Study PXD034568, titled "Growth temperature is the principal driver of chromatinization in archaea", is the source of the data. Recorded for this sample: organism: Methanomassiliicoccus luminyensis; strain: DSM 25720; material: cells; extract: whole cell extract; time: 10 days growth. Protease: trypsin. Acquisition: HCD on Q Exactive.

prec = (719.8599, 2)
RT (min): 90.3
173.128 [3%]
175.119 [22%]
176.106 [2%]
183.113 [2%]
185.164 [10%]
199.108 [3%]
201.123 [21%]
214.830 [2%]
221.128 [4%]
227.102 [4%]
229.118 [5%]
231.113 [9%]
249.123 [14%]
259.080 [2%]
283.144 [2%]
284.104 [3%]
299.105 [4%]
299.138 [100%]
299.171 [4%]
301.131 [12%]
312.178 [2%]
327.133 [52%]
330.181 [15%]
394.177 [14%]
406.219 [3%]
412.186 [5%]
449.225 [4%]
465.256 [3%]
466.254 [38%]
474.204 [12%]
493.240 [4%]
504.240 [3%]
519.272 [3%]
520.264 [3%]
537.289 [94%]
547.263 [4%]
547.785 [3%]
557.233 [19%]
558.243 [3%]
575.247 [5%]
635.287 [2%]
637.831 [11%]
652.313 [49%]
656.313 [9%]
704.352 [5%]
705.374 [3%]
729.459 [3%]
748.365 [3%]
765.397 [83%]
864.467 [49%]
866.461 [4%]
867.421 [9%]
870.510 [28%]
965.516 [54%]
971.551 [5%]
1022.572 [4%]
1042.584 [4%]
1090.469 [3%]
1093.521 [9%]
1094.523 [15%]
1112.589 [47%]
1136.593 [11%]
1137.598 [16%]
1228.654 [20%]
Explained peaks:
175.119	y1
312.178	y2
466.254	y4
537.289	y5
652.313	y6
765.397	y7
864.467	y8
965.516	y9
1112.589	y10
327.133	b2
474.204	b3
575.247	b4
449.225	y4-NH3
520.264	y5-NH3
635.287	y6-NH3
748.365	y7-NH3
547.785	y10-H2O++
557.233	b4-H2O
656.313	b5-H2O
299.138	a2
173.128	int. TV-CO
183.113	int. TV-H2O
201.123	int. TV
221.128	int. FT-CO
229.118	int. ID
231.113	int. FT-H2O
249.123	int. FT
394.177	int. YFT-H2O
412.186	int. YFT
Interpretation: YYFTVIDAPGHR (very high, 99%)
Mods: none
Calculated monoisotopic mass: 1437.7041 Da
Mass error: +0.8 ppm
Intensity explained: 76%
Order not fixed by the main ion series: P9-G10